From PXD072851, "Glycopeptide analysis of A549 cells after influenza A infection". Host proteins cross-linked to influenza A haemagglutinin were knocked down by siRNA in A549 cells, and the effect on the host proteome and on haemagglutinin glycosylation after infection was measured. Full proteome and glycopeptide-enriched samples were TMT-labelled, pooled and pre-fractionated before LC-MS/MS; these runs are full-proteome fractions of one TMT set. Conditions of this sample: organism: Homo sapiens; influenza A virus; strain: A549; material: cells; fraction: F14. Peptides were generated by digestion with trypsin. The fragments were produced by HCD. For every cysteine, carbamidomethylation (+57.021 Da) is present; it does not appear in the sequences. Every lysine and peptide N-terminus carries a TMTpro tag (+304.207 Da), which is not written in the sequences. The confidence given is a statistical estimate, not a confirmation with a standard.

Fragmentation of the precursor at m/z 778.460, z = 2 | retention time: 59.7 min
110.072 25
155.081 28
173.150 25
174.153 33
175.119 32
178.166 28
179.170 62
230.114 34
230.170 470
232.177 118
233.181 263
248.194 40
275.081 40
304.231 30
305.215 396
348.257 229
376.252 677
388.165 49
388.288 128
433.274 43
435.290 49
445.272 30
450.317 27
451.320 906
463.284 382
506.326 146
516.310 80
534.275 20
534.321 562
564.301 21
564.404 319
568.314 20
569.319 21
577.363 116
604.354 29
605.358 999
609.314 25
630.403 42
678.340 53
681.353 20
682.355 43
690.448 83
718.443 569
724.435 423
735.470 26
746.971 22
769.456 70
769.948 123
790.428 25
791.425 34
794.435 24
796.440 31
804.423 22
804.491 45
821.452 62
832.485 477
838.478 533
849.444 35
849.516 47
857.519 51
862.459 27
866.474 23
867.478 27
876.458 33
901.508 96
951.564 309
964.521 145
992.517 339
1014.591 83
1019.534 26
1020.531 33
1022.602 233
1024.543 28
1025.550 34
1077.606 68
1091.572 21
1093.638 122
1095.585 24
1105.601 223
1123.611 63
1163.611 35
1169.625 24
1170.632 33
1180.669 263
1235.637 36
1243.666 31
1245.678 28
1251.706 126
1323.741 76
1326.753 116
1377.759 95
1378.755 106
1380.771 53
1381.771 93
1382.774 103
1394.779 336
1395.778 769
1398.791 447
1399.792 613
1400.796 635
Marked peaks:
  230.114 internal SAA
  275.081 internal NC
  305.215 tag ion
  348.257 a1+
  376.252 b1+
  388.165 internal LNC
  435.290 a2+
  445.272 b2-H2O+
  451.320 y1+
  463.284 b2+
  506.326 a3+
  516.310 b3-H2O+
  534.321 b3+
  564.404 y2+
  577.363 a4+
  605.358 b4+
  690.448 a5+
  718.443 b5+
  724.435 y3+
  769.456 prec-H2O++
  769.948 prec-NH3++
  804.491 a6+
  821.452 y4-NH3+
  832.485 b6+
  838.478 y4+
  951.564 y5+
  964.521 a7+
  992.517 b7+
  1022.602 y6+
  1077.606 a8+
  1093.638 y7+
  1105.601 b8+
  1180.669 y8+
Proposed peptides:
1. ASAALNCLK (0.99)
Mods: only the fixed ones
Matched intensity: 59%
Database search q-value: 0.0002
Species: Homo sapiens
Observed mass: 1554.905 Da